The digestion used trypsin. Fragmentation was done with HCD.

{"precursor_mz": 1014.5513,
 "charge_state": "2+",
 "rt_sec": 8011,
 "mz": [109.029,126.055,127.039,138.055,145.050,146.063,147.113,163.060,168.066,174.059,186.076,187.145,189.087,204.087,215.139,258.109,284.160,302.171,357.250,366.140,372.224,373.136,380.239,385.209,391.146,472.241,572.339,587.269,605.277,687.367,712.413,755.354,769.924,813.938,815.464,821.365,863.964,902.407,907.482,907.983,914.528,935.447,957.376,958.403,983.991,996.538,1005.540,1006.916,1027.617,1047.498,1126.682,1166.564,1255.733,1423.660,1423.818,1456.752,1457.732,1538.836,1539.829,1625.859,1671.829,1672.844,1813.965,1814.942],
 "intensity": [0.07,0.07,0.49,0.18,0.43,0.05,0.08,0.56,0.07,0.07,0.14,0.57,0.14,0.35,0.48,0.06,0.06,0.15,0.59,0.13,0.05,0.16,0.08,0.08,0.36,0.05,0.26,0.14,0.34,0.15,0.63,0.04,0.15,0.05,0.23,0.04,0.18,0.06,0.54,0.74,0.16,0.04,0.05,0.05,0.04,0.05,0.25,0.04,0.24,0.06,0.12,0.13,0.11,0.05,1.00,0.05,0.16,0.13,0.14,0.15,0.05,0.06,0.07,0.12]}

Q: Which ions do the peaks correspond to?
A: 147.113 y1, 357.250 y3, 572.339 y5, 687.367 y6, 815.464 y7, 914.528 y8, 1027.617 y9, 1126.682 y10, 1255.733 y11, 1423.818 y13, 712.413 y13 2+, 1538.836 y14, 769.924 y14 2+, 1625.859 y15, 863.964 y16 2+, 1813.965 y17, 907.482 y17 2+, 215.139 b2, 302.171 b3, 605.277 b6, 902.407 b9, 1456.752 b14, 1671.829 b16, 284.160 b3-H2O, 385.209 b4-H2O, 472.241 b5-H2O, 587.269 b6-H2O, 755.354 b8-H2O, 187.145 a2, 1005.540 p-H2O 2+, 189.087 internal ST, 391.146 internal STSD, 907.983 y17 2+ isotope, 1539.829 y14 isotope, 1672.844 b16 isotope

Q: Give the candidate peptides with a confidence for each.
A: TISTSDPAEVLVKN(deam)SQPIK
Reliability: 0.99
Not ruled out: none

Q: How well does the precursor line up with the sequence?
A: The deviation from the calculated m/z of 1014.5466 is +4.6 ppm.

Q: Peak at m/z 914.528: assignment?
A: The annotation at m/z 914.528 is y8, which stands for the last 8 residues (VKNSQPIK), charge 1+.

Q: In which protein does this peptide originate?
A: Protein LYRIC (MTDH, Q86UE4), residues 492 to 510.

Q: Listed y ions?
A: y1, y3, y5, y6, y7, y8, y9, y10, y11, y13, y14, y15, y16 and y17.